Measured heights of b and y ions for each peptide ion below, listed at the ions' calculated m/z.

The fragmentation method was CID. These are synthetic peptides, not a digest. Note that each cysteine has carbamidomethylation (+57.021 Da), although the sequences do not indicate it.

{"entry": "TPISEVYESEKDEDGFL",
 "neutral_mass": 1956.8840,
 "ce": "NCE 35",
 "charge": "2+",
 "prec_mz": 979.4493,
 "mz": [913.90,1331.56,811.86,952.43,1039.46,919.44,627.33,1135.52,790.40,823.38,1168.50,840.37,1507.68,1430.63,1378.64,528.27,1622.71,1263.61,1646.71,754.34,399.22,1679.73,928.93,1006.47,580.26,312.19,880.40,1559.67,695.29,336.19,451.22,632.31,1759.79,715.82,520.23,780.34,279.17,666.29,1826.80],
 "y": [100,33,30,27,26,25,19,18,17,16,16,13,13,12,10,10,9,8,7,6,6,6,4,4,3,3,3,3,3,2,2,2,2,2,1,1,1,1,1],
 "label": ["b16^2","y11","b14^2","y8","y9","b8","b6","b10","b7","y7","y10","b15^2","b13","y12","b12","b5","b14","b11","y14","b13^2","b4","b15","y16^2","b9","y5","b3","y15^2","y13","y6","y3","y4","b11^2","y15","y12^2","y9^2","y13^2","y2","y11^2","b16"]}

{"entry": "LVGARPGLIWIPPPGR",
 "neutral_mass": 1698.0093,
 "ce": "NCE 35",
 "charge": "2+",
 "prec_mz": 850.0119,
 "mz": [1176.73,1202.70,523.30,1063.64,822.46,497.32,1524.90,935.55,1273.78,636.38,743.94,426.25,877.56,764.48,793.47,329.19,715.42,1048.63,679.91,1105.65,532.32,270.18,685.92,651.39,734.45,588.87,1370.83,341.22,601.86,637.39,439.28,1467.88,1486.86,553.33,382.74,1358.81,594.37,468.28,1429.84,1585.93],
 "y": [100,74,68,17,17,15,13,7,7,7,6,6,5,5,4,4,3,3,3,2,2,2,2,2,2,1,1,1,1,1,1,1,1,1,1,1,1,1,1,1],
 "label": ["b11","y11","y5","b10","y7","b5","b15","y8","b12","y6","y14^2","y4","b9","b8","y15^2","y3","y13^2","y9","y12^2","y10","b10^2","b3","b13^2","b7","b14^2","b11^2","b13","b4","y11^2","b12^2","b9^2","b14","y14","y10^2","b8^2","y12","b6","y8^2","y13","y15"]}

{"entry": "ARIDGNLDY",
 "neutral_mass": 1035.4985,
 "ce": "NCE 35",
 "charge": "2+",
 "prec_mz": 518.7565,
 "mz": [855.43,428.22,740.40,182.08,297.11,627.32,410.19,370.71,809.37,341.23,228.15,696.28,456.26,513.28,581.26,314.16,524.24,257.14],
 "y": [100,94,59,44,39,11,10,9,8,7,6,5,4,2,2,1,1,1],
 "label": ["b8","b8^2","b7","y1","y2","b6","y3","b7^2","y7","b3","b2","y6","b4","b5","y5","b6^2","y4","b5^2"]}

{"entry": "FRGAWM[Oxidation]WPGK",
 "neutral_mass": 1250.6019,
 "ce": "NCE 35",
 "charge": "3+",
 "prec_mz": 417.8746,
 "mz": [383.18,487.27,301.19,309.66,476.22,634.30,317.65,618.31,432.24,410.69,765.35,553.26,244.14,204.13,524.74,474.72,552.77,147.11,304.18,951.43,820.38,216.62,446.21,361.20,181.10,152.59],
 "y": [100,91,48,26,22,20,18,16,12,11,10,8,5,5,4,3,3,3,2,1,1,1,1,1,1,1],
 "label": ["b6^2","y4","y3","b5^2","b7^2","y5","y5^2","b5","b4","y6^2","b6","b9^2","y4^2","y2","b8^2","y8^2","y9^2","y1","b2","b7","y6","b4^2","y7^2","b3","b3^2","b2^2"]}

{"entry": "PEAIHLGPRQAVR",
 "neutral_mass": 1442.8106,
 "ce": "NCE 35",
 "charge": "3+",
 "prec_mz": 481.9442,
 "mz": [609.36,673.89,517.30,473.28,573.85,227.10,448.77,392.23,298.14,635.36,173.12,661.37,411.22,548.28,363.72,175.12,629.38,585.82,345.22,359.70,408.22,718.39,550.30,815.44,726.44,274.19,274.64,331.19,315.20,237.15,783.46,1099.60,971.54,896.54],
 "y": [100,74,26,25,20,18,15,13,10,6,6,4,4,3,3,3,3,3,2,2,1,1,1,1,1,1,1,1,1,1,1,1,1,1],
 "label": ["y11^2","y12^2","y9^2","y4","y10^2","b2","y8^2","y7^2","b3","b12^2","y3^2","b6","b4","b5","y6^2","y1","y5","b11^2","y3","b7^2","b8^2","b7","b10^2","b8","y6","y2","b5^2","b6^2","y5^2","y4^2","y7","b10","b9","y8"]}

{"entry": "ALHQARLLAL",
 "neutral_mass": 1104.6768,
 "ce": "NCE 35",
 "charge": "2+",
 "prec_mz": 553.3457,
 "mz": [487.80,461.29,452.28,395.74,784.50,656.45,322.19,903.55,521.28,450.25,429.31,790.47,585.41,316.22,203.14,677.38,339.20,974.59,921.56,185.13,261.15,293.21],
 "y": [100,89,63,23,20,13,11,11,9,8,7,7,5,5,5,4,4,3,3,2,1,1],
 "label": ["b9^2","y8^2","b8^2","b7^2","y7","y6","b3","b8","b5","b4","y4","b7","y5","y3","y2","b6","b6^2","b9","y8","b2","b5^2","y5^2"]}

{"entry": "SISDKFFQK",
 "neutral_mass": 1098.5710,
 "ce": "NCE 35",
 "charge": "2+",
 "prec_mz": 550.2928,
 "mz": [450.23,899.46,697.40,569.31,953.47,201.12,506.78,812.43,825.41,422.24,531.28,678.35,403.18,349.21,288.16,275.17,406.72,413.21,477.24,285.16,266.14,1012.55],
 "y": [100,91,23,22,19,16,14,13,11,10,8,7,7,5,3,3,3,2,1,1,1,1],
 "label": ["y7^2","y7","y5","y4","b8","b2","y8^2","y6","b7","y3","b5","b6","b4","y5^2","b3","y2","y6^2","b7^2","b8^2","y4^2","b5^2","y8"]}

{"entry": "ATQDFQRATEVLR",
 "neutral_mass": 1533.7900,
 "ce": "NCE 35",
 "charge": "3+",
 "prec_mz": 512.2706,
 "mz": [681.86,617.83,560.32,422.75,486.78,173.09,459.73,387.27,516.31,416.18,732.38,574.77,688.40,424.21,563.25,301.15,288.20,691.30,624.30,175.12,309.18,918.44,847.41,1019.49,194.14,344.70,1247.60],
 "y": [100,52,13,13,12,9,9,7,6,6,5,5,4,4,3,2,2,2,2,1,1,1,1,1,1,1,1],
 "label": ["y11^2","y10^2","y9^2","y7^2","y8^2","b2","b8^2","y3","y4","b4","y12^2","b10^2","y6","b7^2","b5","b3","y2","b6","b11^2","y1","y5^2","b8","b7","b9","y3^2","y6^2","b11"]}

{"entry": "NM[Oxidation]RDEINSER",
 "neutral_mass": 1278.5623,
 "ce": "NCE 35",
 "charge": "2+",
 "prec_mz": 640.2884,
 "mz": [618.32,747.36,533.21,1105.46,862.39,662.26,505.24,509.75,583.27,775.34,418.19,553.23,488.71,391.19,374.19,889.38,262.09,304.16,976.42,388.17,1018.49],
 "y": [100,53,34,29,21,19,18,18,13,11,9,9,8,5,5,4,4,3,3,1,1],
 "label": ["y5","y6","b4","b9","y7","b5","y4","y8^2","y9^2","b6","b3","b9^2","b8^2","y3","y6^2","b7","b2","y2","b8","b6^2","y8"]}

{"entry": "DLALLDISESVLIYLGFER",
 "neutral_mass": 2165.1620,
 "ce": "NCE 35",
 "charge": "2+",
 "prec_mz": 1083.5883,
 "mz": [784.40,1382.78,897.48,508.25,1269.69,1010.57,621.34,1658.93,1412.74,451.23,1545.84,754.43,1640.85,970.51,1196.67,1109.64,1156.61,641.35,841.47,1325.71,1057.54,526.32,1715.95,413.24,1863.02,706.87,877.47,1753.94,1525.83,969.53,763.42,663.36],
 "y": [100,39,31,29,22,21,18,14,11,9,9,7,6,6,6,6,6,4,4,4,3,3,3,1,1,1,1,1,1,1,1,1],
 "label": ["y6","b13","y7","y4","b12","y8","y5","b15","y12","y3","b14","b7","y14","b9","y10","y9","b11","b6","b8","y11","b10","b5","b16","b4","b17","y12^2","y15^2","y15","y13","y17^2","y13^2","y11^2"]}

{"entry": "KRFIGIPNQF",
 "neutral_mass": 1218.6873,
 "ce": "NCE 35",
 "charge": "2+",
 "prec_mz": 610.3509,
 "mz": [715.46,505.24,527.81,545.36,926.56,294.14,602.38,463.78,812.51,546.30,408.19,1091.60,285.20,432.27,935.50,358.23,675.35,788.43,406.76,618.32,1054.62],
 "y": [100,63,24,9,6,5,4,3,3,2,2,2,1,1,1,1,1,1,1,1,1],
 "label": ["b6","y4","b9^2","b4","b8","y2","b5","b8^2","b7","y9^2","y3","y9","b2","b3","y8","b6^2","y6","y7","b7^2","y5","b9"]}

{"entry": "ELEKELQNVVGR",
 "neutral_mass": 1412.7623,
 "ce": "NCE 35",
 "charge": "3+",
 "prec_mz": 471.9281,
 "mz": [331.21,544.32,232.14,586.33,430.28,521.80,272.66,336.69,542.29,215.64,457.76,492.75,243.13,435.73,175.12,591.82,672.38,393.24,742.40,500.27,620.33,166.11,642.87,984.50,372.18,629.31,870.46,315.16,914.51,1083.57],
 "y": [100,30,17,12,9,7,7,6,5,4,3,3,3,2,2,2,2,2,2,1,1,1,1,1,1,1,1,1,1,1],
 "label": ["y3","y5","y2","y10^2","y4","y9^2","y5^2","y6^2","b9^2","y4^2","y8^2","b8^2","b2","b7^2","y1","b10^2","y6","y7^2","b6","b4","b11^2","y3^2","y11^2","b8","b3","b5","b7","b5^2","y8","b9"]}

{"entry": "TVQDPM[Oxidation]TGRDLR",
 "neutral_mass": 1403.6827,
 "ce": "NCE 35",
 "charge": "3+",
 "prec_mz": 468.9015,
 "mz": [602.79,538.76,201.12,481.25,288.20,559.25,559.33,444.21,329.18,202.12,652.32,789.34,403.23,432.72,308.68,359.20,501.74,615.79,688.30,175.12,616.35,1076.52,864.44],
 "y": [100,10,9,6,5,4,4,2,1,1,1,1,1,1,1,1,1,1,1,1,1,1,1],
 "label": ["y10^2","y9^2","b2","y8^2","y2","b10^2","y4","b4","b3","y3^2","y11^2","b7","y3","y7^2","y5^2","y6^2","b9^2","b11^2","b6","y1","y5","y9","y7"]}